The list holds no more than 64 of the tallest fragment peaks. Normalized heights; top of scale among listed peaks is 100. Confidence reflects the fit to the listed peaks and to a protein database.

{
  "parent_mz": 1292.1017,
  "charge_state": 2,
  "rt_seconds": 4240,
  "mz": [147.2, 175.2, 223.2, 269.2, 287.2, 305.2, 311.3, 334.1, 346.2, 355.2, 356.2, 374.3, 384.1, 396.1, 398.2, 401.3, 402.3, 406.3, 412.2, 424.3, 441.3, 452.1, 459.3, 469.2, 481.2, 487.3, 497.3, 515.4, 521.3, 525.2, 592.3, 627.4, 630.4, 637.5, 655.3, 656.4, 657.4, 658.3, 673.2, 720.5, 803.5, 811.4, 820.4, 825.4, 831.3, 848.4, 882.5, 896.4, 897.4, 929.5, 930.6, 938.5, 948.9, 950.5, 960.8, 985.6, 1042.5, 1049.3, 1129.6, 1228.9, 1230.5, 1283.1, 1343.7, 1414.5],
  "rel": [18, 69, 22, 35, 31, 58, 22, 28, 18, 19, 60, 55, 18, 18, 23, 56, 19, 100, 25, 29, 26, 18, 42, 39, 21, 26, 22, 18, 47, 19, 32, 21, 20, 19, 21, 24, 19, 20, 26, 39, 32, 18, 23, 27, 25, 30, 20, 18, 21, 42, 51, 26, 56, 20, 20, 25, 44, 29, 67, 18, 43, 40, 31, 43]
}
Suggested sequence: GDNSIGEFYSVALTSGHQQADTGTK
Probability correct: 0.99
Mods: none
Precursor error: +0.1 ppm
Intensity explained: 53%
Bonds covered: 18 of 24
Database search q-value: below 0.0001
Order taken from the database: G1-N3, G6-E7, Y9-V11, G23-T24
Labelled peaks: 147.2 [y1] | 305.2 [y3] | 406.3 [y4] | 521.3 [y5] | 592.3 [y6] | 720.5 [y7] | 848.4 [y8] | 985.6 [y9] | 1042.5 [y10] | 1129.6 [y11] | 1230.5 [y12] | 1343.7 [y13] | 1414.5 [y14] | 882.5 [y17²⁺] | 1049.3 [y20²⁺] | 287.2 [b3] | 374.3 [b4] | 487.3 [b5] | 673.2 [b7] | 820.4 [b8] | 269.2 [b3-H2O] | 356.2 [b4-H2O] | 469.2 [b5-H2O] | 655.3 [b7-H2O] | 656.4 [b7-NH3] | 346.2 [a4] | 459.3 [a5] | 1283.1 [precursor-H2O²⁺]

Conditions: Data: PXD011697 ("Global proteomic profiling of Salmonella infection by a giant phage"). Experimental condition: organism: Salmonella enterica serovar Typhimurium; material: cells; medium: M9CA medium with glucose. The proteins had been digested by trypsin. The peptides were measured on Orbitrap Fusion Lumos. Fragments were measured at unit resolution, so match them within 0.5 m/z.